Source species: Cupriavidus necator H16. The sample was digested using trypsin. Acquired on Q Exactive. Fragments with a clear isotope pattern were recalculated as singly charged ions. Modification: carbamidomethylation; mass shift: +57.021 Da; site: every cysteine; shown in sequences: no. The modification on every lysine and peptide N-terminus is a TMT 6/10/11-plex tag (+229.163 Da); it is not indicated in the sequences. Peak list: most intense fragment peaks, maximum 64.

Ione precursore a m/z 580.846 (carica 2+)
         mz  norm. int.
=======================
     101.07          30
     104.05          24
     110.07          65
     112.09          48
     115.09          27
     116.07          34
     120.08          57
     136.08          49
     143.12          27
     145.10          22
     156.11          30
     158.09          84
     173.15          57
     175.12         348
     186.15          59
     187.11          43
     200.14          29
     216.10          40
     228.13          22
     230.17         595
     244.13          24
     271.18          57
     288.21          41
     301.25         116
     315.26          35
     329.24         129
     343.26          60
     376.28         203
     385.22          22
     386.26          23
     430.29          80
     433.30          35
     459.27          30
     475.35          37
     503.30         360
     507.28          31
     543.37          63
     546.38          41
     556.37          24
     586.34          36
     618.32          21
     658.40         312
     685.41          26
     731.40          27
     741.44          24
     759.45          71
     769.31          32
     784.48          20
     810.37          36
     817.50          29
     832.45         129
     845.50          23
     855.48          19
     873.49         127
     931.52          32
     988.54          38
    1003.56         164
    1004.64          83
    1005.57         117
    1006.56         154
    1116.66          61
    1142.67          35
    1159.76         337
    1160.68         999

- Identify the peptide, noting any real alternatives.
  VTLDTNLR
Match probability: 99%

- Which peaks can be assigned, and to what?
  112.09	immonium R-NH3
158.09	y1-NH3
175.12	y1
230.17	whole tag
271.18	y2-NH3
288.21	y2
301.25	a1
329.24	b1
385.22	y3-NH3
430.29	b2
503.30	y4
543.37	b3
618.32	y5
658.40	b4
731.40	y6
741.44	b5-H2O
759.45	b5
832.45	y7
845.50	a6
855.48	b6-H2O
873.49	b6